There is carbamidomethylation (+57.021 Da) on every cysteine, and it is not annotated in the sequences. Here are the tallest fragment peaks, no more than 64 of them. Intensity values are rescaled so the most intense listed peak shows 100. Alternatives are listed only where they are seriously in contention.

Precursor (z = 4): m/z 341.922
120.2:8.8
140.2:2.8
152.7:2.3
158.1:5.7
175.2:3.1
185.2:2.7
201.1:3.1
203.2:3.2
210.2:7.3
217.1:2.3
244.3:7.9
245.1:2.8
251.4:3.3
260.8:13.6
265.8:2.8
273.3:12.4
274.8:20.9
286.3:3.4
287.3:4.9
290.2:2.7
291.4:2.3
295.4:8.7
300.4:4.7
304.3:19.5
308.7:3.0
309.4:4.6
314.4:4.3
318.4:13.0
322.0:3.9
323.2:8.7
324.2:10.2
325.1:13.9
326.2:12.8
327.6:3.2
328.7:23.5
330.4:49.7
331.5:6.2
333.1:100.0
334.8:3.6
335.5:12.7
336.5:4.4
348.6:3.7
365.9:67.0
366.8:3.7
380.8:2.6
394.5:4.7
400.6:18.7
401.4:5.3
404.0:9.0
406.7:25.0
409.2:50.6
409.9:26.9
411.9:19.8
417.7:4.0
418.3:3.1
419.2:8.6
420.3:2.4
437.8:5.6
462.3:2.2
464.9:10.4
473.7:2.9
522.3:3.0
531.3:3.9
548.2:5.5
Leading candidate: FRDESANRVDR - almost certain, 99%
Modified residues: none | Molecular formula: C55H89N21O20 | Matched intensity: 39% | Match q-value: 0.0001
Ion assignments: y_6++ 365.9; y_7++ 409.2; y_5++ 330.4; y_10+++ 406.7; b_4++ 274.8; b_2 304.3; b_5++ 318.4; immonium F 120.2; b_3 419.2; b_4 548.2; y_1 175.2; y_2 290.2; b_3 isotope 420.3

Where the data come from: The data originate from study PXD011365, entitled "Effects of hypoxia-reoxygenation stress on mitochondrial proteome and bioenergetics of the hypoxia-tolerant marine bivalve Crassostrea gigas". The analysed material came from Magallana gigas. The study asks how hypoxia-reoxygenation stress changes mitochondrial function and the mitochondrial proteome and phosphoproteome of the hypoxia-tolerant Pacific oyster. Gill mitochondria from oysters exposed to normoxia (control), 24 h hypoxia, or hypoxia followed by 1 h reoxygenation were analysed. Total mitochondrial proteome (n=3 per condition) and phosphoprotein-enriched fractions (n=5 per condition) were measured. Recorded for this sample: material: gill mitochondria; extract: phosphoprotein-enriched mitochondrial proteins. Digestion enzyme: trypsin. Expect fragment mass errors of up to 0.5 m/z.